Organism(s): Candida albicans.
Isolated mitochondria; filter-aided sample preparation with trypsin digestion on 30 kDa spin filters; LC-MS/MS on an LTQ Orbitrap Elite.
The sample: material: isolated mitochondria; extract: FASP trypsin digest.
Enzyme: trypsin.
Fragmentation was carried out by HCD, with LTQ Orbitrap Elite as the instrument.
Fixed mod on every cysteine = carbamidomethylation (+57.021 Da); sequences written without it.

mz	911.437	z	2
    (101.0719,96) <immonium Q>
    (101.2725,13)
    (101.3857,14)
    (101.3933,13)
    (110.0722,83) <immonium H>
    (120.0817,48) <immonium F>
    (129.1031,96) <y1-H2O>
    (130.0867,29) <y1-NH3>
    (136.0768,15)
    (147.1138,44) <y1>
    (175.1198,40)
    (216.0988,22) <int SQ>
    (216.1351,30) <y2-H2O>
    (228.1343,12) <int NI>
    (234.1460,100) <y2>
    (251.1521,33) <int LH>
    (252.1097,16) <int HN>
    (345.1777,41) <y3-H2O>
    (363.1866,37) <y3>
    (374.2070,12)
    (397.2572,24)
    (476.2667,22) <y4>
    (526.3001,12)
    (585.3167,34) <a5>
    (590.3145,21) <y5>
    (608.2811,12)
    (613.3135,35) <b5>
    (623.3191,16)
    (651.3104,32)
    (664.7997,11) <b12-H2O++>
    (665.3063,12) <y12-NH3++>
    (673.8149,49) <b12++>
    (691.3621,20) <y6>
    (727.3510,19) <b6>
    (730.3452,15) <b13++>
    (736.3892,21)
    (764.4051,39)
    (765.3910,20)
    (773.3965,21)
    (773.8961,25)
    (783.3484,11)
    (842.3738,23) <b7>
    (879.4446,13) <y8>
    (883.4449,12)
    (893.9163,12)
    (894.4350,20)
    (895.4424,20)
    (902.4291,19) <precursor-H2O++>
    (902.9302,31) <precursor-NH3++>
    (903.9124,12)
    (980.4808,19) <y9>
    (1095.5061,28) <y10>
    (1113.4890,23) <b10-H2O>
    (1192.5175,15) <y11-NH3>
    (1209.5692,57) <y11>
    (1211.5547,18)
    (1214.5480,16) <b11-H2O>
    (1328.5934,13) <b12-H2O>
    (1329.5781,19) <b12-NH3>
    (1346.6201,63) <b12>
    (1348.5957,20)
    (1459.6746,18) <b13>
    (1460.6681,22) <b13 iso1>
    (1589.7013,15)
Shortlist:
1. FSQLHNDTSTTNIESK (prob. 0.99)
Modified residues: none | Calculated monoisotopic mass: 1820.8541 Da | Backbone bonds with an ion: 10 of 15 | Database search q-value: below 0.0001 | Protein: ATP-dependent RNA helicase MRH4, mitochondrial (MRH4, Q59S59)